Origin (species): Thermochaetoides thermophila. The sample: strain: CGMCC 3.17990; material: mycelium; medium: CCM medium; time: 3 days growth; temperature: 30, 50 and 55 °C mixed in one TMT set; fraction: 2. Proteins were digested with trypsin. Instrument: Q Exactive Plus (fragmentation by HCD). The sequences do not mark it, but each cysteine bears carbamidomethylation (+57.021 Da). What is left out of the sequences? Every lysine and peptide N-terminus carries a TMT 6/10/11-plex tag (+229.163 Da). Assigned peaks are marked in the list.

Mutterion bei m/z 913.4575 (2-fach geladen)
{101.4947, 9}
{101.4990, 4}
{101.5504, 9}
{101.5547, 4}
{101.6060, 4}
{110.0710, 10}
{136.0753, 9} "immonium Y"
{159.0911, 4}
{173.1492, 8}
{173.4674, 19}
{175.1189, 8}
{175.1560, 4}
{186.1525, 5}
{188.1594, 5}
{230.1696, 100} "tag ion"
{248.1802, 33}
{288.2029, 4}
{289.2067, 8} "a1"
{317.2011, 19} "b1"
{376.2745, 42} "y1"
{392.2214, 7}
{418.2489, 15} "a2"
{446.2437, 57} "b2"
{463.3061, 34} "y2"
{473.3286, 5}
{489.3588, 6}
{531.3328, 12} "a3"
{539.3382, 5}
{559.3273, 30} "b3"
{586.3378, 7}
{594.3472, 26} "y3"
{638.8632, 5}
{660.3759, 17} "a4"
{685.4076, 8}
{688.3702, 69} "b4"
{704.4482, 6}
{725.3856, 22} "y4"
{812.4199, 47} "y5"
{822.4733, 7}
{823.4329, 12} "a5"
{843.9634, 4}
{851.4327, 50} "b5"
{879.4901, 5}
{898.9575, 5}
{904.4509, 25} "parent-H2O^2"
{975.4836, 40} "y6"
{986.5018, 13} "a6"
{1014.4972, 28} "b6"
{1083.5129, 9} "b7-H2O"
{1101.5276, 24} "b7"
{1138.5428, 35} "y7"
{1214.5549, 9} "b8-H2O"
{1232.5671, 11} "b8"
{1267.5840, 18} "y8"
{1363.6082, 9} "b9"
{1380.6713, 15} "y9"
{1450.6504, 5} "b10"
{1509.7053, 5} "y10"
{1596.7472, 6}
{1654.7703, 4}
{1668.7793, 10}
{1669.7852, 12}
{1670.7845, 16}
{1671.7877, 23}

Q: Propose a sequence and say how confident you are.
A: SELEYYSMMSK (very high)

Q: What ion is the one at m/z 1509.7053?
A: m/z 1509.7053 represents y10, namely the last 10 residues (ELEYYSMMSK), charge 1+.

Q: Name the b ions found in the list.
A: b1, b2, b3, b4, b5, b6, b7, b8, b9 and b10.

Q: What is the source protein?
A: 60S ribosomal protein l30-like protein (CTHT_0063820, G0SEI0, Chaetomium thermophilum), residues 57 to 67.

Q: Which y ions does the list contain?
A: y1, y2, y3, y4, y5, y6, y7, y8, y9 and y10.